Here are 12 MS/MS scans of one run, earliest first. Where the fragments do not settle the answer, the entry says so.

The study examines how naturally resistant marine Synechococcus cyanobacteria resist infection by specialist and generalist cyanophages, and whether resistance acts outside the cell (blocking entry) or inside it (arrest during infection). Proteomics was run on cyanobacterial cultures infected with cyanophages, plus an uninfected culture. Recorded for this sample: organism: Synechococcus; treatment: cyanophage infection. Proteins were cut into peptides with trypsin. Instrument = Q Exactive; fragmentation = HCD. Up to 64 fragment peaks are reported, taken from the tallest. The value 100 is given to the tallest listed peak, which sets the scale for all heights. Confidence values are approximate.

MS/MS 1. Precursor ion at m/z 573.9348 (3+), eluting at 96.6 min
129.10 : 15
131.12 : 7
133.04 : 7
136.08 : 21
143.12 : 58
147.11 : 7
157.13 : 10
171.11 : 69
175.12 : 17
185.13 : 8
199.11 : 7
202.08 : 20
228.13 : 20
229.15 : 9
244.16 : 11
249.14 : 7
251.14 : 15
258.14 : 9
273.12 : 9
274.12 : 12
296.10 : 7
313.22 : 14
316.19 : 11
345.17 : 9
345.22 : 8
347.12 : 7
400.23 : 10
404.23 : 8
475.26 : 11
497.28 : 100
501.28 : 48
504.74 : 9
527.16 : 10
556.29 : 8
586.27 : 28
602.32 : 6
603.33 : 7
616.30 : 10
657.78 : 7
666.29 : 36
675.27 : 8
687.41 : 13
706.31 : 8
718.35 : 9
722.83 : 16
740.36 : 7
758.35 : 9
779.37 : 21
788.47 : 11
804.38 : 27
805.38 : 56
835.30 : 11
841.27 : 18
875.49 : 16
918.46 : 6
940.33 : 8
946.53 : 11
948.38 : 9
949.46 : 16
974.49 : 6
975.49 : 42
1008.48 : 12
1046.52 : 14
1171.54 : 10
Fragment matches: 175.12 y1; 400.23 y4; 497.28 y5; 249.14 y5^2; 740.36 y7; 228.13 b2; 129.10 a1; 313.22 a3; 133.04 Imm-C(cam); 136.08 Imm-Y
Top hit: (+57.02)-VALC(+57.02)YGQMNEPPGAR
Assignment confidence: 0.20
Runners-up: VALC(+57.02)YGQM(+57.02)NEPPGAR (confidence 0.15)
The site of the modification is ambiguous.
Neutral mass: 1718.783 Da

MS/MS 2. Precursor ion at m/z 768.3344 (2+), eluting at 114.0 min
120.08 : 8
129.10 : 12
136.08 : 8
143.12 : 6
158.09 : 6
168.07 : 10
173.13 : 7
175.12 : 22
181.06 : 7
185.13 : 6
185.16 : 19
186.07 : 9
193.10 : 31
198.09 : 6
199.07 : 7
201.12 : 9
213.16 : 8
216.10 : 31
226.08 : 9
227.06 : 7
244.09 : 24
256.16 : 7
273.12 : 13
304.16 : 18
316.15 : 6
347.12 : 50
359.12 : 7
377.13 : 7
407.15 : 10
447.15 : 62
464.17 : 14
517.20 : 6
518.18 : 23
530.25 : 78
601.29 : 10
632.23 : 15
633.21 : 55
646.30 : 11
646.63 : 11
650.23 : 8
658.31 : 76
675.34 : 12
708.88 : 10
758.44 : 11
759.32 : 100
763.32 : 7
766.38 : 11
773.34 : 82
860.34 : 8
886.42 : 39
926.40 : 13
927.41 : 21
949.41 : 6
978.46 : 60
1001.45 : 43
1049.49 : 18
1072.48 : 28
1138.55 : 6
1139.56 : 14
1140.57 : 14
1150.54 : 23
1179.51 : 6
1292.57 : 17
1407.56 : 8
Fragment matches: no ion series assigned
Top hit: no peptide assigned
Neutral mass: 1534.654 Da

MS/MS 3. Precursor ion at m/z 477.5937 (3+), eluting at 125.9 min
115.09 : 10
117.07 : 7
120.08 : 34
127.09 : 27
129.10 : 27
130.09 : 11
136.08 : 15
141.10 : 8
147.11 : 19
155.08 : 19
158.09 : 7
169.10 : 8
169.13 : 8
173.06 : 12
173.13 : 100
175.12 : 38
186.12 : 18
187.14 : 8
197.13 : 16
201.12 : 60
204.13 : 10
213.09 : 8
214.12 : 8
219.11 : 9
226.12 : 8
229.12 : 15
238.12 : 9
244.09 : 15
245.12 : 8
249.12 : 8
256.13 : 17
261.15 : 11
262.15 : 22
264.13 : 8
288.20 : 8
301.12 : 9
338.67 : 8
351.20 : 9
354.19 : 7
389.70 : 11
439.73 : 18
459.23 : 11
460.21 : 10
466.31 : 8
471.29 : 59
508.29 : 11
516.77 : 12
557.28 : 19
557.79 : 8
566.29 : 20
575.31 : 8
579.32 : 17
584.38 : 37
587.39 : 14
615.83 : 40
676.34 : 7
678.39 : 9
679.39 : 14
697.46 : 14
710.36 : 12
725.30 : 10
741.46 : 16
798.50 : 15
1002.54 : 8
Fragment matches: 147.11 y1; 1002.54 y8; 566.29 y9^2; 615.83 y10^2; 201.12 b2; 129.10 y1-H2O; 130.09 y1-NH3; 173.13 a2
Top hit: SLVEEDK(+57.02)LELAK
Assignment confidence: 0.20
Runners-up: SLVEEDKLE(+57.02)LAK (confidence 0.05); SLVEE(+57.02)DKLELAK (confidence 0.05); SLVEED(+57.02)KLELAK (confidence 0.05)
The site of the modification is ambiguous.
Neutral mass: 1429.759 Da

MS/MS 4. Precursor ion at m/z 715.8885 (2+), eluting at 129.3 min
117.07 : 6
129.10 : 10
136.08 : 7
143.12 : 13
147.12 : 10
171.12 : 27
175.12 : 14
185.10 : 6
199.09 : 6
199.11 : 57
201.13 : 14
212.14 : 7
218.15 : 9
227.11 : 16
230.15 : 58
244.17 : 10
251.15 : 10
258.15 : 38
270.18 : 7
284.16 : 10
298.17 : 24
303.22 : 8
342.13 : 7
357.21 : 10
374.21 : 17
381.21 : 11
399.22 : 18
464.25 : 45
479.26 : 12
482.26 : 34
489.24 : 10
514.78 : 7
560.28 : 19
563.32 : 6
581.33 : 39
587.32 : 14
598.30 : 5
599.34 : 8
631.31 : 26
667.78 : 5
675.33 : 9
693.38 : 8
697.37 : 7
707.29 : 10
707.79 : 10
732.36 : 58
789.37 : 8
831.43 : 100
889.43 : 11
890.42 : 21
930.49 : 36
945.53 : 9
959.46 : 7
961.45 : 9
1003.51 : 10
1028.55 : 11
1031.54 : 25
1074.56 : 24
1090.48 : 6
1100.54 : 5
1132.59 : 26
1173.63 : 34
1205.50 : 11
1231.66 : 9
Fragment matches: 147.12 y1; 218.15 y2; 945.53 y8; 1074.56 y9; 1173.63 y10; 587.32 y10^2; 258.15 b2; 357.21 b3; 1100.54 b9; 201.13 y2-NH3; 230.15 a2
Top hit: (+57.02)-SLVEEDKLELAK
Assignment confidence: 0.30
Neutral mass: 1429.762 Da

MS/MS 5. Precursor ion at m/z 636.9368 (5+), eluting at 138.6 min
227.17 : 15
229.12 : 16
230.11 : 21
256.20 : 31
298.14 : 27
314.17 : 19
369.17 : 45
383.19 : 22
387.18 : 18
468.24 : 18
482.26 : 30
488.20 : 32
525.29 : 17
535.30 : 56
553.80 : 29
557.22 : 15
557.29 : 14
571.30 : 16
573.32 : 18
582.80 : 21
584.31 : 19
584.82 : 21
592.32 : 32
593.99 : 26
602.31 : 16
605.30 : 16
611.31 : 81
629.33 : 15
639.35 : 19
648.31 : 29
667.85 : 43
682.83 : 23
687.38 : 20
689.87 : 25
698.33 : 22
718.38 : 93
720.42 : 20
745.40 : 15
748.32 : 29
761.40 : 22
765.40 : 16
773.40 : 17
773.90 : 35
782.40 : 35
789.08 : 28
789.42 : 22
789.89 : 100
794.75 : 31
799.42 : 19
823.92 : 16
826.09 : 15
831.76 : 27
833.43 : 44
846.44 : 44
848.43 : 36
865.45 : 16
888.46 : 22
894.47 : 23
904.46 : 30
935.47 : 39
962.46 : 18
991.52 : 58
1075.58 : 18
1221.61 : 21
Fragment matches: 535.30 y5; 1221.61 y11; 611.31 y11^2; 667.85 y12^2; 718.38 y13^2; 782.40 y14^2; 794.75 y22^3; 894.47 y25^3; 314.17 b3; 571.30 b6; 799.42 b8; 602.31 y11-H2O^2; 773.40 y14-H2O^2; 773.90 y14-NH3^2; 823.92 y15-H2O^2; 383.19 b4-H2O; 482.26 b5-H2O; 387.18 int. ESVA; 605.30 int. PSHSPV
Top hit: AIESVAVEPSHSPVITQTINGETVK(+58.01)PGPHK
Assignment confidence: 0.35
Neutral mass: 3179.648 Da

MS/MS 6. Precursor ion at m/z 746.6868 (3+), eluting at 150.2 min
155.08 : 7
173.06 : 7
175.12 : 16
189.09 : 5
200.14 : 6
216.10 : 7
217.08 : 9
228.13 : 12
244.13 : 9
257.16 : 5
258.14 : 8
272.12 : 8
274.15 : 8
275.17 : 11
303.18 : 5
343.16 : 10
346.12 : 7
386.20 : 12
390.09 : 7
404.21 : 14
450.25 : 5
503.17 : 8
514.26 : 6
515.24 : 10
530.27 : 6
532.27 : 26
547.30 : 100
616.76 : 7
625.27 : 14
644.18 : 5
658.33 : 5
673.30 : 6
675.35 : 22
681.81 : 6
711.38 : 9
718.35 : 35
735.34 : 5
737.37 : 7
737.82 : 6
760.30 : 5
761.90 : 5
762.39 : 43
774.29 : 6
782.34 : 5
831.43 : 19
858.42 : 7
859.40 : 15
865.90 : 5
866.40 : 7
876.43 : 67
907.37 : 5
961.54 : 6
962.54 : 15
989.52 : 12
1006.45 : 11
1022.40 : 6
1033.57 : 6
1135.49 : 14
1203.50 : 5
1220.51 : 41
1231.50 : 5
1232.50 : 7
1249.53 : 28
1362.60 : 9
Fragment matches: 175.12 y1; 303.18 y2; 450.25 y3; 547.30 y4; 274.15 y4^2; 675.35 y5; 762.39 y6; 876.43 y7; 989.52 y8; 228.13 b3; 343.16 b4; 1006.45 b9; 1135.49 b10; 1249.53 b11; 625.27 b11^2; 1362.60 b12; 681.81 b12^2; 782.34 b14^2; 530.27 y4-NH3; 658.33 y5-NH3; 858.42 y7-H2O; 859.40 y7-NH3; 865.90 y14-H2O^2; 866.40 y14-NH3^2; 1232.50 b11-NH3; 616.76 b11-NH3^2; 673.30 b12-NH3^2; 200.14 a3; 216.10 int. SQ
Top hit: GGLDFTK(+57.02)DDENINSQPFQR
Assignment confidence: 0.45
Runners-up: GGLDFTKDD(+57.02)ENINSQPFQR (confidence 0.10); GGLDFTKD(+57.02)DENINSQPFQR (confidence 0.10)
The site of the modification is ambiguous.
Neutral mass: 2237.039 Da

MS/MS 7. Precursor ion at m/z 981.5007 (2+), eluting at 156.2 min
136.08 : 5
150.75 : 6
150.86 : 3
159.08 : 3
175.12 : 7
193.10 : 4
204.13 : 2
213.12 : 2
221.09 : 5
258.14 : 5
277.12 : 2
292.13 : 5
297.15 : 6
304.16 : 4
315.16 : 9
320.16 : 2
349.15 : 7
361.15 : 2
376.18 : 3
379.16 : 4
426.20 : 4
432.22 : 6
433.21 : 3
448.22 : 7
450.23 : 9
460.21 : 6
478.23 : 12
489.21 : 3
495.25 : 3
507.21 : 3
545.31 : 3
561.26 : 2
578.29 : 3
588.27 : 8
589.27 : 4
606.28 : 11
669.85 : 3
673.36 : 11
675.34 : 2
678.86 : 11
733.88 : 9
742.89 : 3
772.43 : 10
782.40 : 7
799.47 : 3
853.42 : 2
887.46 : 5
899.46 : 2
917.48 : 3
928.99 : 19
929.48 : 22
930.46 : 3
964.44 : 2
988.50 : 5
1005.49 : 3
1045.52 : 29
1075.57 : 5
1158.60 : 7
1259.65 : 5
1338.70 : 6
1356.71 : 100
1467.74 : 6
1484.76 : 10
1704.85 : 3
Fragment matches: 175.12 y1; 304.16 y2; 432.22 y3; 545.31 y4; 673.36 y6; 772.43 y7; 887.46 y8; 988.50 y9; 1045.52 y10; 1158.60 y11; 1259.65 y12; 1356.71 y13; 678.86 y13^2; 1484.76 y14; 742.89 y14^2; 1704.85 y16; 159.08 b2; 258.14 b3; 315.16 b4; 478.23 b5; 606.28 b6; 1338.70 y13-H2O; 669.85 y13-H2O^2; 1467.74 y14-NH3; 733.88 y14-H2O^2; 297.15 b4-H2O; 460.21 b5-H2O; 588.27 b6-H2O; 899.46 b9-H2O; 450.23 a5; 578.29 a6; 193.10 int. GY-CO; 221.09 int. GY; 292.13 int. YQ; 320.16 int. VGY; 349.15 int. GYQ; 448.22 int. VGYQ; 136.08 Imm-Y
Top hit: SAVGYQPTLGTDVGALQER
Assignment confidence: 0.99
Modified residues: none
Elemental formula: C84H136N24O30
Precursor error: +0.7 ppm
Neutral mass: 1960.987 Da
Cleavage: one end was not made by the enzyme

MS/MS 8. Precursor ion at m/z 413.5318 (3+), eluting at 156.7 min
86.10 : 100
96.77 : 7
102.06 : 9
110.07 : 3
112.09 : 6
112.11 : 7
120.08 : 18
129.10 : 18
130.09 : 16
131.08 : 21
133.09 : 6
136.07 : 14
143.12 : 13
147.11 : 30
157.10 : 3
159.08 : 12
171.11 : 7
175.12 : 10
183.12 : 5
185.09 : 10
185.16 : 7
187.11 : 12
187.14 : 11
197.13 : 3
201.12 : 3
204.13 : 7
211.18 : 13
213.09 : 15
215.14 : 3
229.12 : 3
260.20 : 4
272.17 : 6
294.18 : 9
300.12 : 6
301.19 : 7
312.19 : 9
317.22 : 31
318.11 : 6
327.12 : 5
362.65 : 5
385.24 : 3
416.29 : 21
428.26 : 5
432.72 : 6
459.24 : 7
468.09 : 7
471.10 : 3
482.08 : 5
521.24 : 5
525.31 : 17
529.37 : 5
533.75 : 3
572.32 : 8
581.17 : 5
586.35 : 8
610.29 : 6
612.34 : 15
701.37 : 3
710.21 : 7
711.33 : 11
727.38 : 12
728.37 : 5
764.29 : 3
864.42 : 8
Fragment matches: 147.11 y1; 260.20 y2; 317.22 y3; 416.29 y4; 529.37 y5; 157.10 b2; 468.09 b4; 581.17 b5; 710.21 b6; 130.09 y1-NH3; 129.10 a2; 86.10 Imm-L/I; 102.06 Imm-E
Top hit: VGEEIEIVGIK with an iron(III) ion in place of three protons (+52.911 Da); the site is not settled
Assignment confidence: 0.90
Neutral mass: 1237.574 Da

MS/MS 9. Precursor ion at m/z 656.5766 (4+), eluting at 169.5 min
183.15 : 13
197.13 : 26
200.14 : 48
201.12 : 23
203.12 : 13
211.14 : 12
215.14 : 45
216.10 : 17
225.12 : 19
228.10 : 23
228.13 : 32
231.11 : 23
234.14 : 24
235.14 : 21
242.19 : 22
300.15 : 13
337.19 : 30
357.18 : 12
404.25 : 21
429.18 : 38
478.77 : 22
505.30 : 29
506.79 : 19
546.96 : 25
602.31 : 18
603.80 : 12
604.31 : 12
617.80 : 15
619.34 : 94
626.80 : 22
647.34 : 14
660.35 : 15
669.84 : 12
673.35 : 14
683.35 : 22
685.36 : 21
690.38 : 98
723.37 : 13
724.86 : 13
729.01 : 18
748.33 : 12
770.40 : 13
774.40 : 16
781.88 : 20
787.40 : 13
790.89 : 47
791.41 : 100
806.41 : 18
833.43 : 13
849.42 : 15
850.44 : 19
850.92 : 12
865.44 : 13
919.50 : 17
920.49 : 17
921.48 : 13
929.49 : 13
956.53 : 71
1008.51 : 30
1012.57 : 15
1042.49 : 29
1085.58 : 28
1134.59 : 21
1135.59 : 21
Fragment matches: 234.14 y2; 404.25 y4; 505.30 y5; 619.34 y6; 690.38 y7; 791.41 y8; 300.15 b2; 357.18 b3; 602.31 y6-NH3; 673.35 y7-NH3; 774.40 y8-NH3; 920.49 y9-H2O; 216.10 int. TGG
Top hit: (+57.02)-ELGMPIIM(+15.99)HDFITGGFTANTGLSK
Assignment confidence: 0.15
Runners-up: ELGM(+15.99)PIIMH(+57.02)DFITGGFTANTGLSK (confidence 0.10); (+57.02)-ELGM(+15.99)PIIMHDFITGGFTANTGLSK (confidence 0.05)
The site of the modification is ambiguous.
Neutral mass: 2622.277 Da

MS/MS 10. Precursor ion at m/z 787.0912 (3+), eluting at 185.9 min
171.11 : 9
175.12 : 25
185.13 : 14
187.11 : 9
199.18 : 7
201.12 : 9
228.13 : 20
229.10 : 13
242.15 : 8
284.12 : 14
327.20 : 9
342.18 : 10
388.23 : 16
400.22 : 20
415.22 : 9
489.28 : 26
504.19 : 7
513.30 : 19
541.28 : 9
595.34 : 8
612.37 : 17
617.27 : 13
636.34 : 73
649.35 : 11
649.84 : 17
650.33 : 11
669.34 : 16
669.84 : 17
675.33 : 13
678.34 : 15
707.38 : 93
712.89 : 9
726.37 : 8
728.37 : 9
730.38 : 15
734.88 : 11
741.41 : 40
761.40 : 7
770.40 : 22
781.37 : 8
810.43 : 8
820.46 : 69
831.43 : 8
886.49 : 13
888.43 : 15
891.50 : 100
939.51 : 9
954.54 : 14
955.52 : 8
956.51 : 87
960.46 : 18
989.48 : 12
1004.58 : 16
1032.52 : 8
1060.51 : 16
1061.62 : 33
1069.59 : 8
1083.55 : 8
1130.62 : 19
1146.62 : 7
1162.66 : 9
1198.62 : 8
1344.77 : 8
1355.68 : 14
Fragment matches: 175.12 y1; 388.23 y4; 489.28 y5; 636.34 y6; 707.38 y7; 820.46 y8; 891.50 y9; 1004.58 y10; 1061.62 y11; 1162.66 y12; 761.40 y16^2; 400.22 b3; 513.30 b4; 612.37 b5; 741.41 b6; 939.51 b8; 1083.55 b10; 649.84 b12^2; 1355.68 b13; 678.34 b13^2; 734.88 b14^2; 770.40 b15^2; 284.12 b2-NH3; 595.34 b5-NH3; 669.34 b13-H2O^2; 669.84 b13-NH3^2; 726.37 b14-NH3^2; 171.11 int. GI; 185.13 int. IA; 242.15 int. GIA
Top hit: (+57.02)-DKVIVEPTSGNTGIALAFTAAAR
Assignment confidence: 0.45
Runners-up: DK(+57.02)VIVEPTSGNTGIALAFTAAAR (confidence 0.25); D(+57.02)KVIVEPTSGNTGIALAFTAAAR (confidence 0.05)
The site of the modification is ambiguous.
Neutral mass: 2358.252 Da

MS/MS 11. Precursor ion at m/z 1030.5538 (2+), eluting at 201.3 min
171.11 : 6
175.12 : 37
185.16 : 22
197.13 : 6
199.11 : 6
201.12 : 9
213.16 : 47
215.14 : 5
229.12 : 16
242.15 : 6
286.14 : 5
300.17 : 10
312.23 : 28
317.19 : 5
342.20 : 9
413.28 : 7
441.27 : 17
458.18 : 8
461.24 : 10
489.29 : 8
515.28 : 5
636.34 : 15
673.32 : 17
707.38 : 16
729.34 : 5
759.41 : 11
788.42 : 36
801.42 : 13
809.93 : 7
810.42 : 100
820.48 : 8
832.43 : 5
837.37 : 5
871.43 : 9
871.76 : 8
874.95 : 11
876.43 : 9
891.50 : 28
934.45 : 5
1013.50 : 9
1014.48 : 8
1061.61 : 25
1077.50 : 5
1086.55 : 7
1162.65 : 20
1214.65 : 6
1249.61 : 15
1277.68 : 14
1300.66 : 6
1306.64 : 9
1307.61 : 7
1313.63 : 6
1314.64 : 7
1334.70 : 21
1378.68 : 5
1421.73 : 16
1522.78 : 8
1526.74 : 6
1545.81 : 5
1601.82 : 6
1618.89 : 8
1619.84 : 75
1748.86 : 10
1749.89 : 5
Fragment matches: 175.12 y1; 317.19 y3; 636.34 y6; 707.38 y7; 891.50 y9; 1061.61 y11; 1162.65 y12; 1277.68 y13; 1334.70 y14; 1421.73 y15; 1522.78 y16; 1619.84 y17; 810.42 y17^2; 874.95 y18^2; 213.16 b2; 312.23 b3; 441.27 b4; 1601.82 y17-H2O; 801.42 y17-H2O^2; 185.16 a2; 413.28 a4; 171.11 int. GI; 199.11 int. PT; 201.12 int. VE-CO; 229.12 int. VE; 242.15 int. GIA; 286.14 int. PTS; 342.20 int. IVE; 458.18 int. PTSGN(+0.98)
Top hit: VIVEPTSGN(+0.98)TGIALAFTAAAR
Assignment confidence: 0.99
Modified residues: deamidation on N9
Elemental formula: C91H150N24O30
Precursor error: -0.9 ppm
Neutral mass: 2059.093 Da

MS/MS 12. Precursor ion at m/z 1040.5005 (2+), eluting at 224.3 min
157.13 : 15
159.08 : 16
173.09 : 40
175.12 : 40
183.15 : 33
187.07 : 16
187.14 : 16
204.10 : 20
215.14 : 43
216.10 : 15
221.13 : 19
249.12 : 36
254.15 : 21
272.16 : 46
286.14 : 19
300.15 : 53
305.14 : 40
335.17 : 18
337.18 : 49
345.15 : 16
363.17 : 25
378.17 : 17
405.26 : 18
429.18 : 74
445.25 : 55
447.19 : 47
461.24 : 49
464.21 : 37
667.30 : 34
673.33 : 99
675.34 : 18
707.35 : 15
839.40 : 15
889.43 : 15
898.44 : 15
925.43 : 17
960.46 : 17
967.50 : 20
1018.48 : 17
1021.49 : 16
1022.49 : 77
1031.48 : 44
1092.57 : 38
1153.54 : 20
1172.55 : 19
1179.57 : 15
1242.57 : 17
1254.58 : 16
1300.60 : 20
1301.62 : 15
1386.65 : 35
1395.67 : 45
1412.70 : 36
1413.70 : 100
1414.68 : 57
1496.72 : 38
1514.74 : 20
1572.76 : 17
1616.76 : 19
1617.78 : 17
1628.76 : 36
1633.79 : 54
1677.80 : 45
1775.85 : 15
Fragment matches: 204.10 y2; 305.14 y3; 667.30 y7; 1633.79 y15; 300.15 b3; 447.19 b4; 1153.54 b10; 1300.60 b11; 1413.70 b12; 707.35 b12^2; 1514.74 b13; 1628.76 b15; 1775.85 b16; 187.07 y2-NH3; 1616.76 y15-NH3; 429.18 b4-H2O; 1395.67 b12-H2O; 1496.72 b13-H2O; 215.14 a2; 272.16 a3; 1031.48 precursor-H2O^2; 216.10 int. TGG; 363.17 int. TGGF
Top hit: ELGM(+15.99)PIIMHDFITGGFTAN
Assignment confidence: 0.99
Modified residues: oxidation on M4
Elemental formula: C93H142N22O28S2
Precursor error: +2.8 ppm
Neutral mass: 2078.986 Da
Cleavage: one end was not made by the enzyme